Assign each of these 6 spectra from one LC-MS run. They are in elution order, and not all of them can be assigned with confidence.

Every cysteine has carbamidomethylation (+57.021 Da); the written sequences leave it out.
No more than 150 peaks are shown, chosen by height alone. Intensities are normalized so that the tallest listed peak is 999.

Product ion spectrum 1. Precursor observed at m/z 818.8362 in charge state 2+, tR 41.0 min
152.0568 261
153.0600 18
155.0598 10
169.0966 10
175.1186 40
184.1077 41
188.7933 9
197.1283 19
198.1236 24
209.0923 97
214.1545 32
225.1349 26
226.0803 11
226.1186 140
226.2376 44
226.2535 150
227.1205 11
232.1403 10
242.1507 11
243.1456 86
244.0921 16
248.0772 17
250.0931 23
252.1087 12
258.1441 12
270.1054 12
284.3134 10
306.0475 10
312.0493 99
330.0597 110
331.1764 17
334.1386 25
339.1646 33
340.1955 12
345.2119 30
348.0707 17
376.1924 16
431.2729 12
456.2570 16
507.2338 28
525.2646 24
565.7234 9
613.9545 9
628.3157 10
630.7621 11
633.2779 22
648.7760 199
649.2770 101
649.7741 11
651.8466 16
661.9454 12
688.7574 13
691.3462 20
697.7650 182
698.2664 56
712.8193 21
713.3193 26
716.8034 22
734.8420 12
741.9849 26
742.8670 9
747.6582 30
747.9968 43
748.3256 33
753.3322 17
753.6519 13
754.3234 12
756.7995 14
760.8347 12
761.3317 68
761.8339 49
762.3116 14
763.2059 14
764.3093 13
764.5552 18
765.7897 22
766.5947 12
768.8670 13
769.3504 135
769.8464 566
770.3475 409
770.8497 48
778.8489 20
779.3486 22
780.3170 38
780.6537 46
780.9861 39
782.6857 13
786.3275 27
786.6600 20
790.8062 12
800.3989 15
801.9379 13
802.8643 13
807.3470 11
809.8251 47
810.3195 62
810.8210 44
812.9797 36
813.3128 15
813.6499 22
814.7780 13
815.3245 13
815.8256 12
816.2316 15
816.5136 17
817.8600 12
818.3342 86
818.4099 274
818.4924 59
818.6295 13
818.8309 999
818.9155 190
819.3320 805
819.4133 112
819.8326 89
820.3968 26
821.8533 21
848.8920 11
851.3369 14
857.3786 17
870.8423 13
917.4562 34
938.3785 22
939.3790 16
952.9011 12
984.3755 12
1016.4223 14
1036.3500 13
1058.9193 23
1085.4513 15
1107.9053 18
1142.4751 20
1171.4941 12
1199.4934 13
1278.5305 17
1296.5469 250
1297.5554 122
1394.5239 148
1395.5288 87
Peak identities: 175.1186 y1+ +R, 232.1403 y2+ +G, 376.1924 y4+ +GS, 507.2338 y5+ +M, 1036.3500 y10+, 1394.5239 y14+, 697.7650 y14++, 243.1456 b2+ +NK, 340.1955 b3+ +P, 565.7234 b11++, 633.2779 y7-H3PO4+, 764.3093 y8-H3PO4+, 851.3369 y9-H3PO4+, 938.3785 y10-H3PO4+, 1085.4513 y11-H3PO4+, 1142.4751 y12-H3PO4+, 1199.4934 y13-H3PO4+, 1296.5469 y14-H3PO4+, 648.7760 y14-H3PO4++, 688.7574 y14-H2O++, 712.8193 y15-H3PO4++, 225.1349 b2-H2O+, 226.1186 b2-NH3+, 769.8464 prec-H3PO4++, 809.8251 prec-H2O++, 810.3195 prec-NH3++, 818.8309 prec++, 227.1205 b2-NH3+ 13C, 649.2770 y14-H3PO4++ 13C, 649.7741 y14-H3PO4++ 13C2, 698.2664 y14++ 13C, 713.3193 y15-H3PO4++ 13C, 770.3475 prec-H3PO4++ 13C, 770.8497 prec-H3PO4++ 13C2, 810.8210 prec-NH3++ 13C, 819.3320 prec++ 13C, 819.8326 prec++ 13C2, 939.3790 y10-H3PO4+ 13C, 1297.5554 y14-H3PO4+ 13C, 1395.5288 y14+ 13C
Top hit: NKPGGFSSMGS(+79.97)MGSGR
How sure: 0.80
Other candidates: NKPGGFSS(+79.97)MGSMGSGR (confidence 0.10)
The fragments leave the site open.

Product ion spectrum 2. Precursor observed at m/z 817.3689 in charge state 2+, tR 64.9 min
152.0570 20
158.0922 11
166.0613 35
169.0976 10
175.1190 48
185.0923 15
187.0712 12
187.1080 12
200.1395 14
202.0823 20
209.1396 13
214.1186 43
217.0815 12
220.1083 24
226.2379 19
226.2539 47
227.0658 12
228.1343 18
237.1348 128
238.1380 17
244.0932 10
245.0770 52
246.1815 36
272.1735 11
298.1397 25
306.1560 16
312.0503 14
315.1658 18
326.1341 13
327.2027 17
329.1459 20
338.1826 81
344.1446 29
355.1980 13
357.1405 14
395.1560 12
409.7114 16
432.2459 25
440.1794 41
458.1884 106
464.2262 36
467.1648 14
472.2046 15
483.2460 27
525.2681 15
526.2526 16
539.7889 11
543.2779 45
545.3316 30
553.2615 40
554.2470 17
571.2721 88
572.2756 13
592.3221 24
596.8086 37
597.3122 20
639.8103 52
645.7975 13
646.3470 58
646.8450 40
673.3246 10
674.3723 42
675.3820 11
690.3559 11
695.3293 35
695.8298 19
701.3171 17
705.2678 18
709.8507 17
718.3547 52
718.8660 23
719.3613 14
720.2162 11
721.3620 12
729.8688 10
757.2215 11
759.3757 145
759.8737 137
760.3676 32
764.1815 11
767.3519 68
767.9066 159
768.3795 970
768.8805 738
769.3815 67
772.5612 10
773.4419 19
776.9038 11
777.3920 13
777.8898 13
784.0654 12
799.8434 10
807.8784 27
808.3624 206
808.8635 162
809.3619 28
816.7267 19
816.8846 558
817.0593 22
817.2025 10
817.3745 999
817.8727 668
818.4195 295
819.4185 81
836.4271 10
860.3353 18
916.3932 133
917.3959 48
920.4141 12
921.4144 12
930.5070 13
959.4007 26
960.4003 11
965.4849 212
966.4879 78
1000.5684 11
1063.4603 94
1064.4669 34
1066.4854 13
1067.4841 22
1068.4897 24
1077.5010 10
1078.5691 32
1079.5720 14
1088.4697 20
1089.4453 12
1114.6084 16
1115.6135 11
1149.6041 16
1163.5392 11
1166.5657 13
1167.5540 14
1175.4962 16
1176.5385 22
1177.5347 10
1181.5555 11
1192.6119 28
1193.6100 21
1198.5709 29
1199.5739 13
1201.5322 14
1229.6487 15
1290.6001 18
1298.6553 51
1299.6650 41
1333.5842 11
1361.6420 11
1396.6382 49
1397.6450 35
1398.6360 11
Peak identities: 175.1190 y1+ +R, 338.1826 y2+ +Y, 916.3932 y7+, 1063.4603 y8+ +F, 1176.5385 y9+ +I, 645.7975 y10++ +N, 695.3293 y11++ +V, 245.0770 b2+ +ED, 344.1446 b3+ +V, 458.1884 b4+ +N, 571.2721 b5+ +I, 158.0922 y1-NH3+, 464.2262 y4-H3PO4+, 592.3221 y5-H3PO4+, 721.3620 y6-H3PO4+, 409.7114 y7-H3PO4++, 965.4849 y8-H3PO4+, 483.2460 y8-H3PO4++, 1078.5691 y9-H3PO4+, 539.7889 y9-H3PO4++, 1192.6119 y10-H3PO4+, 596.8086 y10-H3PO4++, 646.3470 y11-H3PO4++, 227.0658 b2-H2O+, 326.1341 b3-H2O+, 440.1794 b4-H2O+, 553.2615 b5-H2O+, 554.2470 b5-NH3+, 701.3171 b6-NH3+, 1198.5709 b11-H3PO4+, 1361.6420 b12-H3PO4+, 217.0815 a2+, 543.2779 a5+, 768.3795 prec-H3PO4++, 808.3624 prec-H2O++, 200.1395 NI-CO internal, 214.1186 VN internal, 228.1343 NI internal, 315.1658 EKG internal, 327.2027 VNI internal, 329.1459 DVN internal, 355.1980 PEK internal, 572.2756 b5+ 13C, 597.3122 y10-H3PO4++ 13C, 646.8450 y11-H3PO4++ 13C, 695.8298 y11++ 13C, 768.8805 prec-H3PO4++ 13C, 769.3815 prec-H3PO4++ 13C2, 808.8635 prec-H2O++ 13C, 809.3619 prec-H2O++ 13C2, 917.3959 y7+ 13C, 966.4879 y8-H3PO4+ 13C, 1064.4669 y8+ 13C, 1079.5720 y9-H3PO4+ 13C, 1177.5347 y9+ 13C, 1193.6100 y10-H3PO4+ 13C, 1199.5739 b11-H3PO4+ 13C
Top hit: EDVNIFPEKGS(+79.97)YR
How sure: 0.99

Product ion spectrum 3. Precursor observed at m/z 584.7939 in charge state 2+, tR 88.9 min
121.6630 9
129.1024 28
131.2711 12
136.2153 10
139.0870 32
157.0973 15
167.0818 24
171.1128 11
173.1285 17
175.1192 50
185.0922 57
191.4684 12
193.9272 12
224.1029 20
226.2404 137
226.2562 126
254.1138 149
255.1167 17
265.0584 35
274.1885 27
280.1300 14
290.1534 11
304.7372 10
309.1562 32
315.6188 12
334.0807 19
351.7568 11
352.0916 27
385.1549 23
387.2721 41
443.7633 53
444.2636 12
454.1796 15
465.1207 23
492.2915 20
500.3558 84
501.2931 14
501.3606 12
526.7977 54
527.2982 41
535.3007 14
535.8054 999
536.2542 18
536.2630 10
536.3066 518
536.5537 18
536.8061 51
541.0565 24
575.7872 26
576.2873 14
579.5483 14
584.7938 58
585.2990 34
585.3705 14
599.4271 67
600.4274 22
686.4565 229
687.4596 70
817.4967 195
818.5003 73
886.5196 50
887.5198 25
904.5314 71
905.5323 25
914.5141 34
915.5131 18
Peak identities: 175.1192 y1+ +R, 274.1885 y2+ +V, 387.2721 y3+ +L, 500.3558 y4+ +L, 599.4271 y5+ +V, 686.4565 y6+ +S, 817.4967 y7+ +M, 904.5314 y8+ +S, 501.2931 y9++ +P, 265.0584 b2+ +S(+79.97)P, 352.0916 b3+ +S, 886.5196 y8-H2O+, 443.7633 y8-H2O++, 492.2915 y9-H2O++, 167.0818 b2-H3PO4+, 254.1138 b3-H3PO4+, 334.0807 b3-H2O+, 385.1549 b4-H3PO4+, 465.1207 b4-H2O+, 535.8054 prec-H3PO4++, 575.7872 prec-H2O++, 584.7938 prec++, 157.0973 PS-CO internal, 185.0922 PS internal, 255.1167 b3-H3PO4+ 13C, 444.2636 y8-H2O++ 13C, 501.3606 y4+ 13C, 536.3066 prec-H3PO4++ 13C, 536.8061 prec-H3PO4++ 13C2, 576.2873 prec-H2O++ 13C, 585.2990 prec++ 13C, 600.4274 y5+ 13C, 687.4596 y6+ 13C, 818.5003 y7+ 13C, 887.5198 y8-H2O+ 13C, 905.5323 y8+ 13C
Top hit: S(+79.97)PSMSVLLVR
How sure: 0.85
Other candidates: SPS(+79.97)MSVLLVR (confidence 0.10)
The fragments leave the site open.
Protein's organism: Arabidopsis thaliana

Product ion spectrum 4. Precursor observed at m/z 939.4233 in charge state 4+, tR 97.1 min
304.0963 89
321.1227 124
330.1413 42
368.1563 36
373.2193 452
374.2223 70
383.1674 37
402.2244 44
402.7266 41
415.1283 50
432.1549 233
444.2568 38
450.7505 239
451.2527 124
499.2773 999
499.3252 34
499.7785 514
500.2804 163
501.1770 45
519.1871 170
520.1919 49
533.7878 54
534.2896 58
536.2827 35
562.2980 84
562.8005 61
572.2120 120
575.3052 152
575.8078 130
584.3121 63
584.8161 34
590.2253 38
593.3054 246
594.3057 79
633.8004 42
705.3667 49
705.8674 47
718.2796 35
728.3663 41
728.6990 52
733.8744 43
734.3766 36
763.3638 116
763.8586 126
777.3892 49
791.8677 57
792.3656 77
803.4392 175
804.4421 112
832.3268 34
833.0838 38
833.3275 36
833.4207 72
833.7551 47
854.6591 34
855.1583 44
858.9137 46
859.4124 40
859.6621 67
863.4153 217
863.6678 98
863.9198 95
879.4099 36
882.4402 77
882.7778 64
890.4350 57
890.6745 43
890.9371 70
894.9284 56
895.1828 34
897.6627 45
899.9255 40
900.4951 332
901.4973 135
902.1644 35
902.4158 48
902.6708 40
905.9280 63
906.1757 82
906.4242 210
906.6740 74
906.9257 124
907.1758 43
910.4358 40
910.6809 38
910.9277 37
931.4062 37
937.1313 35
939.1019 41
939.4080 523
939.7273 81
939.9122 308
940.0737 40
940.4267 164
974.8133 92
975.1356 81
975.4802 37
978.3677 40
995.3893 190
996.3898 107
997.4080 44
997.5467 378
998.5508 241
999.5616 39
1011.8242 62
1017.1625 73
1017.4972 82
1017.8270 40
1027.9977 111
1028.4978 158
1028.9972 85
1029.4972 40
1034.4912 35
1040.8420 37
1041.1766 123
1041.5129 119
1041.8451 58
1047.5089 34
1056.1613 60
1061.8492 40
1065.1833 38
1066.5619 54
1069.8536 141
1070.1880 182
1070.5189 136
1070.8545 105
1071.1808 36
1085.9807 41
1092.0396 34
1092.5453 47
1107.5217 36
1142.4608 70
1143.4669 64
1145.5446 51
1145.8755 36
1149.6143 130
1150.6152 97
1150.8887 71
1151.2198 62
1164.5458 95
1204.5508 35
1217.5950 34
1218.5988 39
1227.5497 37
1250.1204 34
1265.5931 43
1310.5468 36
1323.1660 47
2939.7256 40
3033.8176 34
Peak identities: 373.2193 y3+ +PTR, 536.2827 y4+ +Y, 593.3054 y5+ +G, 803.4392 y7+ +PI, 402.2244 y7++, 900.4951 y8+ +P, 450.7505 y8++, 997.5467 y9+ +P, 499.2773 y9++, 1164.5458 y10+ +S(+79.97), 1265.5931 y11+ +T, 763.3638 y13++ +PY, 791.8677 y14++ +G, 1085.9807 y20++, 304.0963 b2+ +(+42.01)-M(+15.99)N, 432.1549 b3+ +Q, 519.1871 b4+ +S, 590.2253 b5+ +A, 718.2796 b6+ +Q, 832.3268 b7+ +N, 995.3893 b8+ +Y, 1142.4608 b9+ +F, 1066.5619 y10-H3PO4+, 533.7878 y10-H3PO4++, 584.3121 y11-H3PO4++, 368.1563 b3-CH4SO+, 415.1283 b3-NH3+, 501.1770 b4-H2O+, 572.2120 b5-H2O+, 978.3677 b8-NH3+, 1310.5468 b11-H2O+, 330.1413 NQS internal, 374.2223 y3+ 13C, 402.7266 y7++ 13C, 451.2527 y8++ 13C, 499.7785 y9++ 13C, 500.2804 y9++ 13C2, 520.1919 b4+ 13C, 534.2896 y10-H3PO4++ 13C, 584.8161 y11-H3PO4++ 13C, 594.3057 y5+ 13C, 763.8586 y13++ 13C, 792.3656 y14++ 13C, 804.4421 y7+ 13C, 833.3275 b7+ 13C, 901.4973 y8+ 13C, 996.3898 b8+ 13C, 998.5508 y9+ 13C, 999.5616 y9+ 13C2, 1143.4669 b9+ 13C
Top hit: (+42.01)-M(+15.99)NQSAQNYFSVQKPSETSSGPYTS(+79.97)PPPIGYPTR
How sure: 0.99

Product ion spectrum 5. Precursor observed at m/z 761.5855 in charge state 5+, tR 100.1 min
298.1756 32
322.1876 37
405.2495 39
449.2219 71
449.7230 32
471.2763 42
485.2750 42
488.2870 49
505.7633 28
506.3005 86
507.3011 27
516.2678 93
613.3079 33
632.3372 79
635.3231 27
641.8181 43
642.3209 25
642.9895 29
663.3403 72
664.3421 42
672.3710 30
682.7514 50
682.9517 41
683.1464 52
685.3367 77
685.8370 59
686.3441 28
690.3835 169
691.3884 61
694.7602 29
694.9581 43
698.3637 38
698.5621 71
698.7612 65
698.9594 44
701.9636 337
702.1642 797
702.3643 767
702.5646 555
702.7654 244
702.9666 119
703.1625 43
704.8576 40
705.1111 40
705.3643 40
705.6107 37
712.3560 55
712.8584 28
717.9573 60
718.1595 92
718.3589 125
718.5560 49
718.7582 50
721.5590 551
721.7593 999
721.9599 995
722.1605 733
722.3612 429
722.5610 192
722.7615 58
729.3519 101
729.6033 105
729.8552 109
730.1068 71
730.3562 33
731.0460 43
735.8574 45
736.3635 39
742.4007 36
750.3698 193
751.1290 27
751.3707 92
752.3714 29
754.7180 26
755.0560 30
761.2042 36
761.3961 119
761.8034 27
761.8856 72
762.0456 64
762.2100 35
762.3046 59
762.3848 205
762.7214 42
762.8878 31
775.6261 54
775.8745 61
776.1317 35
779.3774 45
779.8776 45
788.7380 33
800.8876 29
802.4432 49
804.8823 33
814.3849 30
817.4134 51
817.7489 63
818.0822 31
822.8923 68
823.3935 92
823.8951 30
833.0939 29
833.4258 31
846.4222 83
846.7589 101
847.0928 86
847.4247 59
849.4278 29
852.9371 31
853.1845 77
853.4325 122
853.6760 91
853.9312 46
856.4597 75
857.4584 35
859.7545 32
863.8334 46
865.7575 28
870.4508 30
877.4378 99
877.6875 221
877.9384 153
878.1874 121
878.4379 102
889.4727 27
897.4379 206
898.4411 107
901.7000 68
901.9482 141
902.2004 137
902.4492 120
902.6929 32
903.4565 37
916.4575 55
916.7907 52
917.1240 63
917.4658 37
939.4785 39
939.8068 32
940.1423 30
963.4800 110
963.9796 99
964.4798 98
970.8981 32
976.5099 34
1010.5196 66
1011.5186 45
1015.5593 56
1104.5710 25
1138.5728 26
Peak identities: 322.1876 y2+ +FR, 516.2678 y4+ +GH, 663.3403 y5+ +F, 750.3698 y6+ +S, 897.4379 y7+ +F, 449.2219 y7++, 1010.5196 y8+ +L, 505.7633 y8++, 1138.5728 y9+ +Q, 613.3079 y10++ +S, 641.8181 y11++ +G, 685.3367 y12++ +S, 735.8574 y13++ +T, 779.3774 y14++ +S, 822.8923 y15++ +S, 963.4800 y18++ +PAI, 731.0460 y20+++ +HK, 754.7180 y21+++ +A, 817.4134 y23+++ +ST, 846.4222 y24+++ +S, 721.5590 y34^5, 298.1756 b3+ +SLP, 814.3849 y15-NH3++, 449.7230 y7++ 13C, 642.3209 y11++ 13C, 664.3421 y5+ 13C, 685.8370 y12++ 13C, 686.3441 y12++ 13C2, 721.7593 y34^5 13C, 721.9599 y34^5 13C2, 722.1605 y34^5 13C3, 736.3635 y13++ 13C, 751.3707 y6+ 13C, 752.3714 y6+ 13C2, 755.0560 y21+++ 13C, 779.8776 y14++ 13C, 817.7489 y23+++ 13C, 818.0822 y23+++ 13C2, 823.3935 y15++ 13C, 823.8951 y15++ 13C2, 846.7589 y24+++ 13C, 847.0928 y24+++ 13C2, 847.4247 y24+++ 13C3, 898.4411 y7+ 13C, 963.9796 y18++ 13C, 964.4798 y18++ 13C2, 1011.5186 y8+ 13C
Top hit: SLPPPITPS(+79.97)PSISSTAHKPAISSTSGSQLFSFGHFR
How sure: 0.40
Other candidates: SLPPPIT(+79.97)PSPSISSTAHKPAISSTSGSQLFSFGHFR (confidence 0.35)
The fragments leave the site open.

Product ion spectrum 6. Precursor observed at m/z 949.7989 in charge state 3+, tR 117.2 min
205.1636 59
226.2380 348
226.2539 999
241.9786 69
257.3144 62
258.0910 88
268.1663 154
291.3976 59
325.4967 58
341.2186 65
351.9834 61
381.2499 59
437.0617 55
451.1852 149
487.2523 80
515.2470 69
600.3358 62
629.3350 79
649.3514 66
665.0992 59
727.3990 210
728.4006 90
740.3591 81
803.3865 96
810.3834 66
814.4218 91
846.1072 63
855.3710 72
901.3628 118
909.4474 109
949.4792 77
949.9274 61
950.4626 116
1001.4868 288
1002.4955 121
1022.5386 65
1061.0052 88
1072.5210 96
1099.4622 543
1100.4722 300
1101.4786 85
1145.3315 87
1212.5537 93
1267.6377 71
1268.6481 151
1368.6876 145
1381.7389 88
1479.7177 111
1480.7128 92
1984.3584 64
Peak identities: 901.3628 y7+, 451.1852 y7++, 1099.4622 y9+ +PT, 1212.5537 y10+ +L, 1479.7177 y13+ +PAV, 740.3591 y13++, 1061.0052 y19++, 515.2470 b6+, 727.3990 b8+ +LV, 814.4218 b9+ +S, 1267.6377 b13+, 1368.6876 b14+ +T, 803.3865 y7-H3PO4+, 1001.4868 y9-H3PO4+, 1381.7389 y13-H3PO4+, 487.2523 a6+, 258.0910 PC internal, 268.1663 PAV internal, 381.2499 PAVL internal, 728.4006 b8+ 13C, 1002.4955 y9-H3PO4+ 13C, 1100.4722 y9+ 13C, 1101.4786 y9+ 13C2, 1480.7128 y13+ 13C
Top hit: SGGIAELVSPCPVTPAVLPTPMFS(+79.97)PSR
How sure: 0.65
Other candidates: SGGIAELVSPCPVTPAVLPTPMFSPS(+79.97)R (confidence 0.20)
The fragments leave the site open.

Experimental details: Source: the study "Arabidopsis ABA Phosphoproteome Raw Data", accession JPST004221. Sample from Arabidopsis thaliana. Recorded for this sample: strain: Col-0; genotype: wild type; material: shoot; treatment: abscisic acid (ABA); dose: 50 µM; time: 90 min; extract: phosphopeptide enrichment (HAMMOC). Digestion: trypsin. Tandem mass spectra were obtained on Q Exactive by means of HCD fragmentation.